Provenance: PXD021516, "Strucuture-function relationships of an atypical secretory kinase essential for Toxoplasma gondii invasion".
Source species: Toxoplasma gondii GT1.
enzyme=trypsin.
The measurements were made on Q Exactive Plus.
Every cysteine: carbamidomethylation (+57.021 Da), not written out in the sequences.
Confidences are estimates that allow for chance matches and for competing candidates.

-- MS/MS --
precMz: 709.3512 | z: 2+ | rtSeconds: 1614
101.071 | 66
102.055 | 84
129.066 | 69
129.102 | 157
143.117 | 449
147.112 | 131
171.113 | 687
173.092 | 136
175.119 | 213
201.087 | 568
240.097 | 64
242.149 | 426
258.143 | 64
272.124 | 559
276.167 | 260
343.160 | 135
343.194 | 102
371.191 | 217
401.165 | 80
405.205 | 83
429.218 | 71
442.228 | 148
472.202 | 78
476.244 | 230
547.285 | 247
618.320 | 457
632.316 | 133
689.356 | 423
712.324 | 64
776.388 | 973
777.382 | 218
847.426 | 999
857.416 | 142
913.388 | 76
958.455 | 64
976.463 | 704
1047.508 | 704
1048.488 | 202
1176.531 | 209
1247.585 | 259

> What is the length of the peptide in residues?
It contains 15 residues.

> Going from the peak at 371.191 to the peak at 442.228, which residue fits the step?
With a residue mass of 71.037, alanine (A) matches the gap of 71.037.

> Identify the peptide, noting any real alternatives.
AVAEAEASAAAAETR
Reliability: 0.99
Not ruled out: n/a

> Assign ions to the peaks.
175.119 y1, 276.167 y2, 405.205 y3, 476.244 y4, 547.285 y5, 618.320 y6, 689.356 y7, 776.388 y8, 847.426 y9, 976.463 y10, 1047.508 y11, 1247.585 y13, 171.113 b2, 242.149 b3, 371.191 b4, 442.228 b5, 958.455 y10-H2O, 143.117 a2, 343.194 a4, 173.092 int AE-CO, 201.087 int AE, 272.124 int AEA, 343.160 int AAAE, 401.165 int AEAE, 102.055 E immonium

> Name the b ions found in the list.
b2, b3, b4 and b5.

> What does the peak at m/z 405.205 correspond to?
Assignment for m/z 405.205: y3, i.e. the last 3 residues (ETR), charge 1+.

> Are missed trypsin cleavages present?
No site was missed.